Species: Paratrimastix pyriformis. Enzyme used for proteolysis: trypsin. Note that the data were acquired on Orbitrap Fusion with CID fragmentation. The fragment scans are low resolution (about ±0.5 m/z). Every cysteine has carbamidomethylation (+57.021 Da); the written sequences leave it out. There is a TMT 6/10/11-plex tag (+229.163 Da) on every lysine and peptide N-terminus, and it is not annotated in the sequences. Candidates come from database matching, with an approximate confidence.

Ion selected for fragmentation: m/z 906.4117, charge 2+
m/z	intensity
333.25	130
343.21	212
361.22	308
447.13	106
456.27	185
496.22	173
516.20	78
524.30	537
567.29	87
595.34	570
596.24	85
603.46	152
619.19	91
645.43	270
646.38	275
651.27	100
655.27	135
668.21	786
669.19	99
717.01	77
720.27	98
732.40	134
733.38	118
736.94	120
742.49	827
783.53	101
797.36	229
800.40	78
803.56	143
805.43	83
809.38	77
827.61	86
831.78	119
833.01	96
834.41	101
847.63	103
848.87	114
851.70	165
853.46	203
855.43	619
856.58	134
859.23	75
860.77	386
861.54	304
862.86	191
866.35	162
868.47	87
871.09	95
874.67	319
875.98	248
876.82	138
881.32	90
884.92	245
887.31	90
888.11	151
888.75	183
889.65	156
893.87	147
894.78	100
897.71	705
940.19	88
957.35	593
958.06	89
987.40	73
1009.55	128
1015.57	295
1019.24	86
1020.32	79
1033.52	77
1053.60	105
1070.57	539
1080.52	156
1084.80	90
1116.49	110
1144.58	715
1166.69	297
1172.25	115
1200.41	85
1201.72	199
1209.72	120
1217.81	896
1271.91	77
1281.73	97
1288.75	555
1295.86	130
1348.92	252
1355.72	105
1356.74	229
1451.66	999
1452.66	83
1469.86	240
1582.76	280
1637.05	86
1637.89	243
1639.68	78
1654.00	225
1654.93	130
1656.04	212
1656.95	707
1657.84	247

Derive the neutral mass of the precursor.
1810.809 Da, where the mass equals 2 times (m/z − 1.00728).

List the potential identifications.
MYAFLCEGFCER (99%)

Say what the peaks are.
y5 668.21
y6 797.36
y7 957.35
y8 1070.57
y9 1217.81
y10 1288.75
y11 1451.66
b1 361.22
b2 524.30
b3 595.34
b4 742.49
b5 855.43
b6 1015.57
b7 1144.58
b8 1201.72
b11 1637.89
y3-NH3 447.13
y5-NH3 651.27
a1 333.25
a2 496.22
a3 567.29
a5 827.61
a6 987.40
p-H2O++ 897.71
b3 isotope 596.24
y5 isotope 669.19
b5 isotope 856.58
y11 isotope 1452.66

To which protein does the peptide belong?
Translation initiation factor eIF2B subunit gamma (PAPYR_3727, A0ABQ8ULD3), residues 494 to 505.